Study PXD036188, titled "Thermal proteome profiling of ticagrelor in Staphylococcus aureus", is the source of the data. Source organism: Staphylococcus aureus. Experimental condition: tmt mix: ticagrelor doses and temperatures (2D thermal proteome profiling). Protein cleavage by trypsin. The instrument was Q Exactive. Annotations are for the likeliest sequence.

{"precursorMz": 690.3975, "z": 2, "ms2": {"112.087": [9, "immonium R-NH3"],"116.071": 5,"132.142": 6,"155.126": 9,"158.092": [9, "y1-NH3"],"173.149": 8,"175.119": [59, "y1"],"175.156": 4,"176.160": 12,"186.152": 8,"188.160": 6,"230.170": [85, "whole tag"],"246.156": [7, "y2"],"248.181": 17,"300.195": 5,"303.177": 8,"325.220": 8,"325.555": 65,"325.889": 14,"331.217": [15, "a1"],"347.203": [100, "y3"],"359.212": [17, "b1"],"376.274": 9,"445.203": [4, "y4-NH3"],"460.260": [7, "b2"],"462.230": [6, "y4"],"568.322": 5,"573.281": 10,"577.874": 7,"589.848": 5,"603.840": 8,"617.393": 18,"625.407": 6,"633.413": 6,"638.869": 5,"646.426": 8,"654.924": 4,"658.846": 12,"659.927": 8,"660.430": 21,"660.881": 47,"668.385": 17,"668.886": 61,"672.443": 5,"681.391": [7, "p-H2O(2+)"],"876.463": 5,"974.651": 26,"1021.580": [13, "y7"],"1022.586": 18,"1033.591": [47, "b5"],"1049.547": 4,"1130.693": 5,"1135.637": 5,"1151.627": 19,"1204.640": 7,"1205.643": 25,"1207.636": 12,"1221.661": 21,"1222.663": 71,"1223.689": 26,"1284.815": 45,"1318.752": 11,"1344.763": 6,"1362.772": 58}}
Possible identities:
- [TMT6plex]-ETTK[TMT6plex]DTAR | secure, 99%
PTMs: a TMT 6/10/11-plex tag on the N-terminus and a TMT 6/10/11-plex tag on K4
Error: -1.3 ppm
Share of listed intensity explained: 32%
Bonds covered: 6 of 7
Residues whose order the peaks leave open: T3-K4